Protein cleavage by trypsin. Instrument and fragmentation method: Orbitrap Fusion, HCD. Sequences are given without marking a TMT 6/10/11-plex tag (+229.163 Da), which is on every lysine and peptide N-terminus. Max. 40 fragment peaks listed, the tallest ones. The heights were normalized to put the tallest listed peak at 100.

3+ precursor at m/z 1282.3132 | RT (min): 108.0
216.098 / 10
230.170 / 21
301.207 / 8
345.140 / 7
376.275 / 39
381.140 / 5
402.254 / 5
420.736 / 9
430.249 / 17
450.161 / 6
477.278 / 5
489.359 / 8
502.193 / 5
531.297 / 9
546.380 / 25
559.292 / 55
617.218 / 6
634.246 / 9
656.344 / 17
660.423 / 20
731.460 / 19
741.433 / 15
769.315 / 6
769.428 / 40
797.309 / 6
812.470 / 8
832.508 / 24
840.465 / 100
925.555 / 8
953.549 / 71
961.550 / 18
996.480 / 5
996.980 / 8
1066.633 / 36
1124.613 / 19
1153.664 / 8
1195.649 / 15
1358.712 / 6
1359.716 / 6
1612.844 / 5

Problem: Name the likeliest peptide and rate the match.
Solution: AEEPIAIISQESNIEPDGSYNYAYETANGIK
Confidence: 0.99

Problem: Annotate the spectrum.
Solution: 216.098 [int SQ], 230.170 [cleaved tag], 301.207 [b1], 345.140 [int SQE], 376.275 [y1], 402.254 [a2], 430.249 [b2], 489.359 [y2], 531.297 [a3], 546.380 [y3], 559.292 [b3], 634.246 [int PDGSYN], 656.344 [b4], 660.423 [y4], 731.460 [y5], 741.433 [a5], 769.428 [b5], 812.470 [a6], 832.508 [y6], 840.465 [b6], 925.555 [a7], 953.549 [b7], 961.550 [y7], 996.480 [y16^2], 996.980 [y16^2 13C], 1066.633 [b8], 1124.613 [y8], 1153.664 [b9], 1195.649 [y9], 1358.712 [y10], 1359.716 [y10 13C]

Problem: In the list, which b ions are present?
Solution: b1, b2, b3, b4, b5, b6, b7, b8 and b9.